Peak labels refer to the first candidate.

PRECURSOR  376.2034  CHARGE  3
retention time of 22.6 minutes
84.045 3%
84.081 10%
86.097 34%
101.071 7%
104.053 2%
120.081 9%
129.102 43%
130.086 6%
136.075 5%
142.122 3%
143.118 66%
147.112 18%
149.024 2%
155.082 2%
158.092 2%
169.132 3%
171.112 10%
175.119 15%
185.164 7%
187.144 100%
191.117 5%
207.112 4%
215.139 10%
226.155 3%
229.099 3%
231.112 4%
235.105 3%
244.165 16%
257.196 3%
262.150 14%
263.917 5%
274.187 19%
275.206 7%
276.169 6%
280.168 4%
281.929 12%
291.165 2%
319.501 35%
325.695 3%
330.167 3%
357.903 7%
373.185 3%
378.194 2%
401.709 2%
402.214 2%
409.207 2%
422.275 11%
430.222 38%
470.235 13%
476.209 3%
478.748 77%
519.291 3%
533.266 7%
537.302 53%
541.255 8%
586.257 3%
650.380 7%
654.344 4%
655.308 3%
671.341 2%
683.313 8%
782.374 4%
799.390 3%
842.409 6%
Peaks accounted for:
mz,ion
175.119,y1 +R
274.187,y2 +V
280.168,y4(2+) +RE
401.709,y6(2+) +NE
430.222,y7(2+) +G
478.748,y8(2+) +P
319.501,y8(3+)
171.112,b2 +GI
158.092,y1-NH3
671.341,y5-NH3
842.409,y7-NH3
470.235,y8-NH3(2+)
143.118,a2
683.313,int PGNERE
84.045,imm. E-H2O
86.097,imm. L/I
Matches:
- GIPGNEREVR, secure
Elemental formula: C46H79N17O16
Calculated monoisotopic mass: 1125.5891 Da
Protein's organism: Bacillus atrophaeus
Measured neutral mass: 1125.588 Da
Residues whose order the peaks leave open: G1-I2, N5-E6, R7-E8

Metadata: The sample originates from Bacillus atrophaeus ATCC 9372. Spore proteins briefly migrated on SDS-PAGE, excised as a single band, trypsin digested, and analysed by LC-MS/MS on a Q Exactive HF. Sample details: strain: ATCC 9372; material: spores; extract: SDS-PAGE single band, trypsin digest. Enzyme used for proteolysis: trypsin. Instrument used: Q Exactive HF.